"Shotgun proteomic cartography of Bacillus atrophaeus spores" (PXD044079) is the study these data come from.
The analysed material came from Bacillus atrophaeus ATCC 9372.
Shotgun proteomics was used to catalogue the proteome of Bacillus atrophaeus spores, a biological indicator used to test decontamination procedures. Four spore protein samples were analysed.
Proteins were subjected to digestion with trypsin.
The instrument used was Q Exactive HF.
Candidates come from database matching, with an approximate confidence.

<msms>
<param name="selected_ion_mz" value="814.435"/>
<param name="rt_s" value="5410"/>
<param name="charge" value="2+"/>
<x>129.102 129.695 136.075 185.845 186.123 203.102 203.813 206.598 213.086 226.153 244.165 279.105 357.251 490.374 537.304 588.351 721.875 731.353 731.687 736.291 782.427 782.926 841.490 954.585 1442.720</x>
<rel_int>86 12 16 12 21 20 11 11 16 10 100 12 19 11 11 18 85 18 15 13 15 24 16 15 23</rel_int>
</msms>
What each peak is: y2 +PK (244.165), y3 +L (357.251), y8 (954.585), y12++ (721.875), b2 +GK (186.123), y1-H2O (129.102), y2-H2O (226.153), internal PD (213.086)
Proposed sequence: GKPDEM[Oxidation]IELLELPK
Match confidence: 0.90
Alternative assignments: none in contention
Molecular formula: C72H122N16O24S | Theoretical neutral mass: 1626.8539 Da | Matched intensity: 57% | Bond coverage: 4 of 13 | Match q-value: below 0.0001 | Protein: NADPH-FMN oxidoreductase (Nitroreductase) (BATR1942_20640, A0ABM5M4F0) | Precursor neutral mass: 1626.855 Da